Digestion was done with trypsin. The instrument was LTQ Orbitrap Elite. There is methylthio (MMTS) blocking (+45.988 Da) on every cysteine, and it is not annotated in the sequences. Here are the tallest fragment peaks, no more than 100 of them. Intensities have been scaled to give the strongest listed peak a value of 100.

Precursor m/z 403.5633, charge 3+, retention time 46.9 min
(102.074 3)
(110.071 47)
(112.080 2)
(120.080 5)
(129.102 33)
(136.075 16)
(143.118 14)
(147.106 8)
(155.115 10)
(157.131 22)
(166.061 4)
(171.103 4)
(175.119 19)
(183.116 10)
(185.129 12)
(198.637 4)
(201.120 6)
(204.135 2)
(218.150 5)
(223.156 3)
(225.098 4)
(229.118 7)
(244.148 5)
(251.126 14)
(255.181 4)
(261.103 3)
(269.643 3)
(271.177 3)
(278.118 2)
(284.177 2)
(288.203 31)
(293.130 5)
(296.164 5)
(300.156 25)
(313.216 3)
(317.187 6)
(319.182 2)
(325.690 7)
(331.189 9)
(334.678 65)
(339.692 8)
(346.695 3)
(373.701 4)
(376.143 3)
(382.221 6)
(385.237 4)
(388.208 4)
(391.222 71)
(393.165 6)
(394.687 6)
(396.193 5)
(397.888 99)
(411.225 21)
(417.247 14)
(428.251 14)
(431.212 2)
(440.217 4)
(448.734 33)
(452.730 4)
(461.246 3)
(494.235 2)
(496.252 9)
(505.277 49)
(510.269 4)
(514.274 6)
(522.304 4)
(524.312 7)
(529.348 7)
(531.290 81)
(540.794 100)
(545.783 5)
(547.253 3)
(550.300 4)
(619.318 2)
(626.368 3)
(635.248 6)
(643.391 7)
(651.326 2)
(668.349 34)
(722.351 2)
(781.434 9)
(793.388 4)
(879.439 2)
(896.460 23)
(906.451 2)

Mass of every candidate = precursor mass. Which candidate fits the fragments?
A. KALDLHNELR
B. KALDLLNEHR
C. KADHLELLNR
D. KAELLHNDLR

A
b and y ions matched: 14 for A, 10 for B, 3 for C and 5 for D.

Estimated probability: 99%
Peak annotations: 540.794 [y9(2+)]; 397.888 [prec-NH3(3+)]; 531.290 [y4]; 391.222 [y6(2+)]; 334.678 [y5(2+)]; 505.277 [y8(2+)]; 110.071 [immonium H]; 668.349 [y5]; 448.734 [y7(2+)]; 288.203 [y2]; 300.156 [internal ALD]; 896.460 [y7]; 411.225 [b4-NH3]; 175.119 [y1]; 428.251 [b4]; 417.247 [y3]; 185.129 [internal AL]; 183.116 [b2-NH3]; 331.189 [b6-NH3(2+)]; 781.434 [y6]; 524.312 [b5-NH3]; 229.118 [internal LD]; 388.208 [b7-NH3(2+)]; 452.730 [b8-NH3(2+)]; 440.217 [y7-NH3(2+)]; 461.246 [b8(2+)]; 271.177 [y2-NH3]; 879.439 [y7-NH3]; 651.326 [y5-NH3]; 494.235 [internal LHNE]